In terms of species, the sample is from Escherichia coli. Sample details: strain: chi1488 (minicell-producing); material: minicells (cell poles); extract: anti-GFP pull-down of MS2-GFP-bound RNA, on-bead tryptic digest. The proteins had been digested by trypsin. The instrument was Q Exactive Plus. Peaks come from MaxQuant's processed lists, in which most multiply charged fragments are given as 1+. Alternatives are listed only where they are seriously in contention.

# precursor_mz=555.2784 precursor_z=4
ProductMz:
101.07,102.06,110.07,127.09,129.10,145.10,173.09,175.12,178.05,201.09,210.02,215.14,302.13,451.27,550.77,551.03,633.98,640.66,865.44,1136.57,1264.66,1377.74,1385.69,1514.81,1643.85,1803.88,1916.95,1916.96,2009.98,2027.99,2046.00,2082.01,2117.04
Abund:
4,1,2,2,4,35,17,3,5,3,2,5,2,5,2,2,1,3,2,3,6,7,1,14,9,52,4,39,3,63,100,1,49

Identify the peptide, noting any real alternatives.
TAEIC[Carbamidomethyl]EHLKRDGLEDYIR 99%

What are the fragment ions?
Imm-E 102.06 | Imm-H 110.07 | a2 145.10 | b2 173.09 | y1 175.12 | internal AE 201.09 | b3 302.13 | y3 451.27 | precursor-H2O 4+ 550.77 | precursor-NH3 4+ 551.03 | y7 865.44 | y9 1136.57 | y10 1264.66 | y11 1377.74 | y12 1514.81 | y13 1643.85 | y14 1803.88 | y15 1916.96 | y16-H2O 2027.99 | y16 2046.00 | y17 2117.04

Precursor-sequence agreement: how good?
-0.1 ppm, based on a calculated m/z of 555.2785.

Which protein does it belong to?
Glycerol kinase (glpK, P0A6F4), residues 109 to 126.